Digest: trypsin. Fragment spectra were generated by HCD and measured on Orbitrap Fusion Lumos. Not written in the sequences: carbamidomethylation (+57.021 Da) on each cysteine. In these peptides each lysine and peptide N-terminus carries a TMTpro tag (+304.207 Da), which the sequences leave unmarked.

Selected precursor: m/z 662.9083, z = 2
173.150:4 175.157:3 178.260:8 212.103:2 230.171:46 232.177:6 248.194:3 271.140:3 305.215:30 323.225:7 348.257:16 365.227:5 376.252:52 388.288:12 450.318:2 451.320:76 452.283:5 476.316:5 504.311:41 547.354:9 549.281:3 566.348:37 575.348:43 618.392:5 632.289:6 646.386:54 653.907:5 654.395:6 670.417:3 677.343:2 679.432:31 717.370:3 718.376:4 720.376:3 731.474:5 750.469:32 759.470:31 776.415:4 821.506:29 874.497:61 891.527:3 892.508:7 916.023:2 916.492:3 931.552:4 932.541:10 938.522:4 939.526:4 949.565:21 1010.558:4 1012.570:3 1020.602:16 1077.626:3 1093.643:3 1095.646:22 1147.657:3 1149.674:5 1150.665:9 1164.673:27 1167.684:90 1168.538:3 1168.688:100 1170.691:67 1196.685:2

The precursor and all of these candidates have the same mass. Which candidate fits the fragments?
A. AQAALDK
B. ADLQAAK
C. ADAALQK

Option A, AQAALDK. Matched fragment ions of the b and y series: 12 for A, 4 for B and 4 for C.

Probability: 0.99
What each peak is: 271.140 (int(QAA)); 305.215 (cleaved tag); 348.257 (a1); 376.252 (b1); 451.320 (y1); 476.316 (a2); 504.311 (b2); 547.354 (a3); 566.348 (y2); 575.348 (b3); 618.392 (a4); 646.386 (b4); 653.907 (precursor-18^2); 654.395 (precursor-17^2); 679.432 (y3); 731.474 (a5); 750.469 (y4); 759.470 (b5); 821.506 (y5); 874.497 (b6); 931.552 (y6-18); 932.541 (y6-17); 949.565 (y6)